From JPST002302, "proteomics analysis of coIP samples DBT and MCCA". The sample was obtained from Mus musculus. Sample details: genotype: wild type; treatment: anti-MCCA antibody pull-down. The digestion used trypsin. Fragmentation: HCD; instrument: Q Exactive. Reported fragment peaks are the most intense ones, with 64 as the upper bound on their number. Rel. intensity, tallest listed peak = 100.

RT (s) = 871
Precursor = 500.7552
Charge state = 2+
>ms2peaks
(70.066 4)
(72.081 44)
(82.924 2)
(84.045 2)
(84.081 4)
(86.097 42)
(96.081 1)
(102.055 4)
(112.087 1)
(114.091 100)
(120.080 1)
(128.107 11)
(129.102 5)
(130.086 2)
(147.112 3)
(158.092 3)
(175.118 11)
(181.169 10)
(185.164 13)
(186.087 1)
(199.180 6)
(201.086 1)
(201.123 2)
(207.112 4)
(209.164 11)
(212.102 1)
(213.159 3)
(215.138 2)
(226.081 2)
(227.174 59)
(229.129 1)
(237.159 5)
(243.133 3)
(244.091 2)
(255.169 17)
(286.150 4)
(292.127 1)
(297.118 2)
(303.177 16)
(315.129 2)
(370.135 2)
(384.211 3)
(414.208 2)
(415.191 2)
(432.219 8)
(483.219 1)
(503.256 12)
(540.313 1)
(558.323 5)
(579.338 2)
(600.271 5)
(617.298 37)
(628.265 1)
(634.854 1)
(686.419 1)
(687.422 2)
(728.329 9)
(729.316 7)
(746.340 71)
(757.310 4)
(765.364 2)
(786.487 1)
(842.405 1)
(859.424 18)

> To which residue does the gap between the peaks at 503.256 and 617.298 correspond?
They sit 114.042 apart, and that matches asparagine (N) (residue mass 114.043).

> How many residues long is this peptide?
Length: 9 residues.

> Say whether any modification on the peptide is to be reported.
Yes. Mods: acetylation on the N-terminus.

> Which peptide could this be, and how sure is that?
- (ac)-VLENAEGAR (85%)

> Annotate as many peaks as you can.
114.091 [a1], 746.340 [y7], 227.174 [a2], 72.081 [imm. V], 86.097 [imm. L/I], 617.298 [y6], 859.424 [y8], 255.169 [b2], 303.177 [y3], 503.256 [y5], 175.118 [y1], 728.329 [y7-H2O], 432.219 [y4], 729.316 [y7-NH3], 237.159 [b2-H2O], 600.271 [y6-NH3], 102.055 [imm. E], 286.150 [y3-NH3], 158.092 [y1-NH3], 384.211 [b3], 243.133 [internal LE], 215.138 [internal LE-CO], 415.191 [y4-NH3], 297.118 [internal ENA-H2O], 315.129 [internal ENA], 414.208 [y4-H2O], 244.091 [internal EN], 84.045 [imm. E-H2O], 226.081 [internal EN-H2O], 186.087 [internal NA], 842.405 [y8-NH3], 229.129 [y2-NH3], 112.087 [imm. R-NH3], 201.086 [internal AE]

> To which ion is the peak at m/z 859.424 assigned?
The peak at m/z 859.424 is the ion y8, which here means the last 8 residues (LENAEGAR), charge 1+.

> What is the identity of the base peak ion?
m/z 114.091 is a1: the first residue (V), charge 1+, minus CO.